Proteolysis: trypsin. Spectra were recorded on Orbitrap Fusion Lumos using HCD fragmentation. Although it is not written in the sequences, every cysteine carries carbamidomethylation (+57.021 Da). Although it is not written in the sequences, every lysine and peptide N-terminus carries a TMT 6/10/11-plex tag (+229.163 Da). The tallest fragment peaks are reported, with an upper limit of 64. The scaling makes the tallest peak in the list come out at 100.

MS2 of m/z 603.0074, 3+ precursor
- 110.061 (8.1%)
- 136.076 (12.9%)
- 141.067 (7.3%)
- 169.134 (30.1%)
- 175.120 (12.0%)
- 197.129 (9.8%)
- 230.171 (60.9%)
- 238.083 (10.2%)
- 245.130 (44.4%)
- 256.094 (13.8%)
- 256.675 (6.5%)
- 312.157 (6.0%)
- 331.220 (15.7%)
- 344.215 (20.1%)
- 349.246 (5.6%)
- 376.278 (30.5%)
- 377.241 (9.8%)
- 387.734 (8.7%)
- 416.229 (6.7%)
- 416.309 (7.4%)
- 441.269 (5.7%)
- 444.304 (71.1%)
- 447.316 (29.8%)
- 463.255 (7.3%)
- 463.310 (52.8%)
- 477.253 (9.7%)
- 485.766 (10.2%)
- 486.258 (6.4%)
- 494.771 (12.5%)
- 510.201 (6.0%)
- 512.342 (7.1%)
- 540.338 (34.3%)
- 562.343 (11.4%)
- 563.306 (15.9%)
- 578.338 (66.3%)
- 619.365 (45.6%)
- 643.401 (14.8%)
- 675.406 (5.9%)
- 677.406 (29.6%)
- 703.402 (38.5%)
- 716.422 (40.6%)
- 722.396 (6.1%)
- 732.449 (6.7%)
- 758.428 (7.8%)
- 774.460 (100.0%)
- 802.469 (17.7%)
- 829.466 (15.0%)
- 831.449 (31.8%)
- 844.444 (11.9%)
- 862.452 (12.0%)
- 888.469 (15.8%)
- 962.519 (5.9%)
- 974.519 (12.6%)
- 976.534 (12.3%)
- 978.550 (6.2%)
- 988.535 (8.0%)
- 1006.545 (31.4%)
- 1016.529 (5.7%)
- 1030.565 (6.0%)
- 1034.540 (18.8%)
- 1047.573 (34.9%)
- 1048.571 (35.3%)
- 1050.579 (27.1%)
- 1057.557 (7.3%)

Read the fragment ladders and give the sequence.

The precursor sits at m/z 603.0074 with charge 3+, so the neutral mass is 1806.000 Da.

From the C-terminus, the y series, with water plus one proton (19.018) as its origin:
y1 376.278: +357.260 = K(+229.16)
y2 447.316: +71.038 = A
y3 562.343: +115.027 = D
y4 619.365: +57.022 = G
y5 732.449: +113.084 = L/I
Remainder from the last y ion to MH+: 1074.56 = a gap, not read here

Starting from a proton (1.007), the b series reads from the N-terminus:
b1 344.215: +343.208 = N with the terminal +229.16
b2 441.269: +97.054 = P
b3 540.338: +99.069 = V
b4 703.402: +163.064 = Y
b5 802.469: +99.067 = V
b7 974.519: +172.050 = a gap that could be D + G

Joining the ladders at b 974.519 and y 732.449: 101.05 = T

From these steps alone: NPVYV<172.050>TLGDAK. L stands for leucine or isoleucine, which have the same mass.

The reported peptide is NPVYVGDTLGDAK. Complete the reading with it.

GD weighs 172.048, for the gap of 172.050.
The peptide's calculated mass is 1805.993 Da.

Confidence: very high
Labelled peaks:
m/z 136.076: Imm-Y
m/z 230.171: tag ion
m/z 344.215: b1+
m/z 376.278: y1+
m/z 441.269: b2+
m/z 447.316: y2+
m/z 512.342: a3+
m/z 540.338: b3+
m/z 562.343: y3+
m/z 619.365: y4+
m/z 675.406: a4+
m/z 703.402: b4+
m/z 732.449: y5+
m/z 802.469: b5+
m/z 974.519: b7+
m/z 1057.557: b8-H2O+